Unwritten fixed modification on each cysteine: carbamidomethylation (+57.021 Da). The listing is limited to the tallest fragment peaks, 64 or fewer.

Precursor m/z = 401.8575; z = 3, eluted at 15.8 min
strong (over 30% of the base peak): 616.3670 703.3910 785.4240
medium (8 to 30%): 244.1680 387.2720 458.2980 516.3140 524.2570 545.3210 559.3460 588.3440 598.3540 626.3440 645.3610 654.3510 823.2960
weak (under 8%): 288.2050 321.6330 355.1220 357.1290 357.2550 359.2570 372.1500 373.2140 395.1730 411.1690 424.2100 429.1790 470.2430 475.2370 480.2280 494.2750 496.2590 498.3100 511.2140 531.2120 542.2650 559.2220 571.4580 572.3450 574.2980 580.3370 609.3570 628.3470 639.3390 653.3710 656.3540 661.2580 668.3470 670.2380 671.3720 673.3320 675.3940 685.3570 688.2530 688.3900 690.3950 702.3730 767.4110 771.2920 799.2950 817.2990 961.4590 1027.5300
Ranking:
#1 GCHGFEEVLR (90%)
PTMs: only the fixed ones; Chemical formula: C51H78N16O16S; Matched intensity: 13%; Cleavages seen: 5 of 9; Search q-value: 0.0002; Neutral mass: 1202.551 Da; Order not fixed by the main ion series: G1-H3, G4-F5, L9-R10
Matched peaks: 288.2050 -> y2, 387.2720 -> y3, 516.3140 -> y4, 645.3610 -> y5, 355.1220 -> b3, 559.2220 -> b5, 688.2530 -> b6, 817.2990 -> b7, 498.3100 -> y4-H2O, 670.2380 -> b6-H2O, 799.2950 -> b7-H2O

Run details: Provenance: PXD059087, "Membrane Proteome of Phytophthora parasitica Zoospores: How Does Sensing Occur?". The sample material stems from Phytophthora nicotianae. Recorded for this sample: material: zoospore flagella membrane fraction; time: zoospore stage; medium: V8 liquid medium, then 2% water agar for 7 days, zoospores released in water; extract: membrane-enriched (Mem-PER), SDS-PAGE gel band in-gel tryptic digest. Enzyme used for proteolysis: trypsin. Which instrument? timsTOF Pro.